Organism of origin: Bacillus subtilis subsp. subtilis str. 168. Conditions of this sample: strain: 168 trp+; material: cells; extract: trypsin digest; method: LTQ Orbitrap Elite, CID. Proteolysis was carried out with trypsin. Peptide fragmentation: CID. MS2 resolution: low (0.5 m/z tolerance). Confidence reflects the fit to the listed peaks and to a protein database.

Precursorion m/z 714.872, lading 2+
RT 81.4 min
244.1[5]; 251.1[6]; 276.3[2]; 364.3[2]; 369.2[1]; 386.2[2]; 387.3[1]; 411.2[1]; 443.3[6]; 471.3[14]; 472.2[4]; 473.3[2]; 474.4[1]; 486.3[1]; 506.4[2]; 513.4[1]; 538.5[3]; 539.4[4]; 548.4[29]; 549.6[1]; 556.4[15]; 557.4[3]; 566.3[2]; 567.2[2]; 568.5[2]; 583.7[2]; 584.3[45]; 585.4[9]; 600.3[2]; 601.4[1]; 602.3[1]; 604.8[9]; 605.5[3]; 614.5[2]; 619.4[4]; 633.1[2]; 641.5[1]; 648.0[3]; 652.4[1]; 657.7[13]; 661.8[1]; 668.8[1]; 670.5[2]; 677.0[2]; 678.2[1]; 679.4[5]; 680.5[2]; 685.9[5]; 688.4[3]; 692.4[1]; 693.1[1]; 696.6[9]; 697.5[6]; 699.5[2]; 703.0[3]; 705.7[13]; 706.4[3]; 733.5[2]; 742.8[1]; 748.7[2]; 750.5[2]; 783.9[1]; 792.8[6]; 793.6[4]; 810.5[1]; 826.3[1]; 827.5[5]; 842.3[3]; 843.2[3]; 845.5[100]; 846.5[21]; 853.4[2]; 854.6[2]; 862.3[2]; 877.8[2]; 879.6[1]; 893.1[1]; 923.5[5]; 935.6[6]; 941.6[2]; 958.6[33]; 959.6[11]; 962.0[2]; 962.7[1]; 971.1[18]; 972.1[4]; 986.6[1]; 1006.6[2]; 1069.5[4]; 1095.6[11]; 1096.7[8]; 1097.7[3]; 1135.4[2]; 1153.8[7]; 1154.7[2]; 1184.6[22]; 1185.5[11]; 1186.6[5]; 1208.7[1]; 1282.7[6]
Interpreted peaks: 845.5 is y7, 584.3 is b5, 958.6 is y8, 548.4 is y9(2+), 846.5 is y7 isotope, 556.4 is a5, 471.3 is b4, 705.7 is precursor-H2O(2+), 959.6 is y8 isotope, 1095.6 is y9, 585.4 is b5 isotope, 604.8 is y10(2+), 1096.7 is y9 isotope, 1153.8 is b10, 1282.7 is b11, 443.3 is a4, 923.5 is b8, 827.5 is y7-H2O, 619.4 is y5, 472.2 is b4 isotope, 276.3 is y2, 506.4 is y4, 1154.7 is b10 isotope
Proposed peptides:
  GYLHLPELTEEK (prob. 99%)
Elemental formula: C65H101N15O21 | Theoretical neutral mass: 1427.7296 Da | Intensity explained: 60% | Stretches of unproven order: G1-Y2, P6-E7, T9-E10